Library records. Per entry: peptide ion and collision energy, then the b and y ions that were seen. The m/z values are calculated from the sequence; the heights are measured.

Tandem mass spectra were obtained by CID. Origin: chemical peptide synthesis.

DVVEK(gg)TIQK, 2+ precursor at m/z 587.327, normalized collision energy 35
(215.103 19) b(2)
(275.171 10) y(2)
(314.171 14) b(3)
(366.224 2) y(5) 2+
(388.255 17) y(3)
(430.745 7) y(6) 2+
(443.214 9) b(4)
(450.245 5) b(7) 2+
(480.280 100) y(7) 2+
(489.303 34) y(4)
(514.275 6) b(8) 2+
(529.814 69) y(8) 2+
(685.352 14) b(5)
(731.441 39) y(5)
(786.399 10) b(6)
(860.484 53) y(6)
(899.483 16) b(7)
(959.552 24) y(7)
(1027.542 28) b(8)

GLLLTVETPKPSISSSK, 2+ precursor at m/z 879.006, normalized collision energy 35
(284.197 7) b(3)
(321.177 3) y(3)
(397.281 5) b(4)
(408.209 9) y(4)
(498.329 7) b(5)
(516.290 2) y(10) 2+
(521.293 2) y(5)
(580.812 3) y(11) 2+
(597.397 6) b(6)
(608.325 2) y(6)
(630.346 9) y(12) 2+
(680.870 32) y(13) 2+
(705.378 42) y(7)
(718.922 2) b(14) 2+
(726.440 5) b(7)
(737.412 29) y(14) 2+
(793.954 21) y(15) 2+
(827.487 12) b(8)
(833.473 6) y(8)
(850.496 2) y(16) 2+
(930.525 100) y(9)
(1031.573 61) y(10)
(1052.635 1) b(10)
(1160.616 68) y(11)
(1236.720 1) b(12)
(1259.684 38) y(12)
(1349.804 10) b(13)
(1360.732 37) y(13)
(1436.836 5) b(14)
(1473.816 4) y(14)
(1523.868 4) b(15)
(1610.900 3) b(16)

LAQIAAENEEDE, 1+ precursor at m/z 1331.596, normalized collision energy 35
(497.308 6) b(5)
(568.345 13) b(6)
(635.216 4) y(5)
(697.388 40) b(7)
(764.258 17) y(6)
(811.431 17) b(8)
(835.295 37) y(7)
(906.332 53) y(8)
(940.473 72) b(9)
(1019.416 18) y(9)
(1069.516 77) b(10)
(1147.475 30) y(10)
(1184.543 100) b(11)
(1218.512 2) y(11)

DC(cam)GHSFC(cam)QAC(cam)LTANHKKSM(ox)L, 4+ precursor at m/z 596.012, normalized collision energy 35
(235.576 1) b(4) 2+
(276.065 4) b(2)
(352.626 3) b(6) 2+
(386.882 2) y(10) 3+
(432.642 10) b(7) 2+
(437.234 3) y(7) 2+
(440.225 10) y(11) 3+
(463.904 11) y(12) 3+
(470.145 2) b(4)
(472.753 4) y(8) 2+
(494.264 2) y(4)
(496.671 22) b(8) 2+
(506.590 3) y(13) 3+
(523.277 16) y(9) 2+
(532.190 20) b(9) 2+
(557.177 1) b(5)
(579.819 24) y(10) 2+
(587.229 9) b(15) 3+
(608.957 1) y(15) 3+
(612.205 5) b(10) 2+
(622.359 1) y(5)
(637.967 2) y(16) 3+
(659.834 100) y(11) 2+
(668.747 2) b(11) 2+
(672.626 2) b(17) 3+
(683.654 1) y(17) 3+
(695.352 65) y(12) 2+
(701.637 1) b(18) 3+
(702.661 13) y(18) 3+
(704.246 7) b(6)
(719.271 4) b(12) 2+
(750.648 9) b(19) 3+
(754.789 4) b(13) 2+
(756.004 3) y(19) 3+
(759.418 27) y(6)
(839.397 6) y(14) 2+
(864.276 5) b(7)
(956.447 2) y(16) 2+
(992.335 3) b(8)
(1063.372 3) b(9)

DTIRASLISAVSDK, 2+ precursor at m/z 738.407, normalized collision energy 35
(262.140 6) y(2)
(349.172 25) y(3)
(435.756 1) b(8) 2+
(448.240 11) y(4)
(460.258 1) y(9) 2+
(479.272 2) b(9) 2+
(486.267 11) b(4)
(514.790 2) b(10) 2+
(519.277 8) y(5)
(557.304 2) b(5)
(573.828 2) y(11) 2+
(606.309 28) y(6)
(607.841 7) b(12) 2+
(630.370 5) y(12) 2+
(644.336 5) b(6)
(665.354 2) b(13) 2+
(680.893 100) y(13) 2+
(719.393 9) y(7)
(757.420 15) b(7)
(832.477 4) y(8)
(870.504 35) b(8)
(919.509 7) y(9)
(957.536 14) b(9)
(990.547 10) y(10)
(1028.573 41) b(10)
(1127.642 50) b(11)
(1214.674 20) b(12)
(1329.701 31) b(13)